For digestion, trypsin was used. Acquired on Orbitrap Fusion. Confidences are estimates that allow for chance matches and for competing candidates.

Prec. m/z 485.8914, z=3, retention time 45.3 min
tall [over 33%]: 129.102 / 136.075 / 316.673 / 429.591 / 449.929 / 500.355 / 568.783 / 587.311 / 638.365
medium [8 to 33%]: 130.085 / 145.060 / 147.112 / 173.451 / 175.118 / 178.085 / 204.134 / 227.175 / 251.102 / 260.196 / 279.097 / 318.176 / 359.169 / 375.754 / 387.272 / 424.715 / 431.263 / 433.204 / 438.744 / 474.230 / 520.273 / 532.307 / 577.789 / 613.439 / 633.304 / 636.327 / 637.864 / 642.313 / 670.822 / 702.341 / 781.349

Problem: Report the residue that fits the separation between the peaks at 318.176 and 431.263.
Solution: The interval measures 113.087 and matches leucine or isoleucine (L/I), residue mass 113.084.

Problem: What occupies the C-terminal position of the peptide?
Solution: Lysine, written K.

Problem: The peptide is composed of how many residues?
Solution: 13 residues in total.

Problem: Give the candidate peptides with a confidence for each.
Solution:
1) DGES[Formyl]YTDKTINGK	high, 90%

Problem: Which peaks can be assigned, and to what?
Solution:
147.112 → y1
204.134 → y2
318.176 → y3
431.263 → y4
532.307 → y5
438.744 → y8²⁺
520.273 → y9²⁺
577.789 → y10²⁺
642.313 → y11²⁺
670.822 → y12²⁺
129.102 → y1-H2O
130.085 → y1-NH3
568.783 → y10-H2O²⁺
633.304 → y11-H2O²⁺
145.060 → a2
136.075 → imm(Y)

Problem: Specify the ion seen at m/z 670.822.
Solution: For m/z 670.822, the assignment is y12²⁺: the last 12 residues (GESYTDKTINGK), charge 2+.

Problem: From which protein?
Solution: Cell wall-binding repeat protein (CLOSTASPAR_06705, C0DBP8, [Clostridium] asparagiforme), residues 181 to 193.

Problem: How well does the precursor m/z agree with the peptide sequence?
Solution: m/z calculated: 485.8914. Resulting error: -0.1 ppm.

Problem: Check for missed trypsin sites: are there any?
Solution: Yes: after K8 (1 in all).